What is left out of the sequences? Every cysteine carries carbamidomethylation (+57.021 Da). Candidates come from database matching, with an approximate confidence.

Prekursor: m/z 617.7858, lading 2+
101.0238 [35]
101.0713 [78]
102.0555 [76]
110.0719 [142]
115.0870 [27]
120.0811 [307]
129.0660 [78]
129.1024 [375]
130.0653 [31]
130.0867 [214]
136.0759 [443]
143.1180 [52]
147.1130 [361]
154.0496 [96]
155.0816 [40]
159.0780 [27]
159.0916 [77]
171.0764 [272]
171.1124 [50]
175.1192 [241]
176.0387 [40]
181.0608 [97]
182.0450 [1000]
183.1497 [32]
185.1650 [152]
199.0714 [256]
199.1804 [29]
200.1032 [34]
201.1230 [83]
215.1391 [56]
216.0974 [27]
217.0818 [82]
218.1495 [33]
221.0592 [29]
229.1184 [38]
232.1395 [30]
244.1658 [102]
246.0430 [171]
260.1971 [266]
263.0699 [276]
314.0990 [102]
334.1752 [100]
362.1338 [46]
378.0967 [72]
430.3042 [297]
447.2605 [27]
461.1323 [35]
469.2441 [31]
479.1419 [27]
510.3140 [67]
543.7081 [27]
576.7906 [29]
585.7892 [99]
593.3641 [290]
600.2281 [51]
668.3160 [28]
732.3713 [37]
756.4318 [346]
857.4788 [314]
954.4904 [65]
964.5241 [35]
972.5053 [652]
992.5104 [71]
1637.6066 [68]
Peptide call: DM(+15.99)DTYYGLLK
Est. probability: 99%
Error: -1.4 ppm
Bonds covered: 7 of 9
Source protein: Adenylosuccinate synthetase (Tb11.02.1120, Q386E7)
Location: 225-234
Species: Trypanosoma brucei
Neutral mass: 1233.557 Da
Stretches of unproven order: D1-M2, G7-L8
Peak assignments: 972.5053 [y8] | 136.0759 [imm(Y)] | 129.1024 [y1-H2O] | 147.1130 [y1] | 756.4318 [y6] | 857.4788 [y7] | 430.3042 [y4] | 593.3641 [y5] | 263.0699 [b2] | 260.1971 [y2] | 199.0714 [b2-CH4SO] | 130.0867 [y1-NH3] | 314.0990 [b3-CH4SO] | 334.1752 [internal YGL] | 585.7892 [prec-CH4SO^2] | 217.0818 [internal DT] | 378.0967 [b3] | 954.4904 [y8-H2O] | 143.1180 [internal GL-CO] | 171.1124 [internal GL] | 461.1323 [b4-H2O] | 447.2605 [internal YGLL] | 479.1419 [b4]

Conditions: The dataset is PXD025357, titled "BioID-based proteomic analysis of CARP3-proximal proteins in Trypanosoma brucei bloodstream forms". This one is from Trypanosoma brucei. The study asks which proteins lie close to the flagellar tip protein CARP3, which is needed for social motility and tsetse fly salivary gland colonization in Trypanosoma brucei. Conditions of this sample: material: cells; time: bloodstream form. The protease here was trypsin. Instrument used: Q Exactive. Processing: isotope clusters collapsed and converted to charge 1; other peaks left as measured.